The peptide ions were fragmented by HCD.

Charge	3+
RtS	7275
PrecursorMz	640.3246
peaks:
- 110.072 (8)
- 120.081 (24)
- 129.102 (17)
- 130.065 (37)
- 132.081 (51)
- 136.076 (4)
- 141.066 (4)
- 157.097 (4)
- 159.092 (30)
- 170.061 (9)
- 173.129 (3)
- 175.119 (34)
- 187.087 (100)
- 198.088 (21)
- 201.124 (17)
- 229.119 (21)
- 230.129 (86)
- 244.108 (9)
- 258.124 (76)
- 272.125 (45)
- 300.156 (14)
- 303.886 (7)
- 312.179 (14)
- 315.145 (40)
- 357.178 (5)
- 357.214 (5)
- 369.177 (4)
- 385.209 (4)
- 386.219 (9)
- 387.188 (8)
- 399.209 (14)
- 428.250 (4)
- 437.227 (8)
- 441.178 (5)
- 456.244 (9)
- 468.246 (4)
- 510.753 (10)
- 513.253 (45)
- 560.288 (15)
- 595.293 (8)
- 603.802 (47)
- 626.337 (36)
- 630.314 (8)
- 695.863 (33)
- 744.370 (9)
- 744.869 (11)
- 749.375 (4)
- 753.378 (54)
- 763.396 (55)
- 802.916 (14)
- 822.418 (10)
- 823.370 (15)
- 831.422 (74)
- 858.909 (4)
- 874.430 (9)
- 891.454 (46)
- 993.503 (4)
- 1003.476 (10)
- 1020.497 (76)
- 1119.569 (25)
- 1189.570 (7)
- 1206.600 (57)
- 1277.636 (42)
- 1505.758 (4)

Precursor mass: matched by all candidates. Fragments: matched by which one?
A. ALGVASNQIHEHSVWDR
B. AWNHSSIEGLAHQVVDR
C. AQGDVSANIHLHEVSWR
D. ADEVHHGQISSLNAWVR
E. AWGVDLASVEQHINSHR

E

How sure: 0.99
What each peak is:
mz,ion
110.072,imm. H
129.102,internal GV-CO
157.097,internal GV
159.092,imm. W
175.119,y1
201.124,internal DL-CO
229.119,internal DL
230.129,a2
244.108,internal WG
258.124,b2
272.125,internal GVD
300.156,internal DLA
312.179,y2
315.145,b3
357.178,internal VEQ
385.209,internal GVDL
387.188,internal DLAS
399.209,y3
437.227,y7-H2O++
510.753,y8++
513.253,y4
560.288,y9++
595.293,y10-NH3++
603.802,y10++
626.337,y5
630.314,y11-H2O++
695.863,y12++
744.370,y13-H2O++
744.869,y13-NH3++
753.378,y13++
763.396,y6
802.916,y14++
822.418,y15-H2O++
831.422,y15++
874.430,y7-NH3
891.454,y7
1003.476,y8-NH3
1020.497,y8
1119.569,y9
1189.570,y10-NH3
1206.600,y10
1277.636,y11
1505.758,y13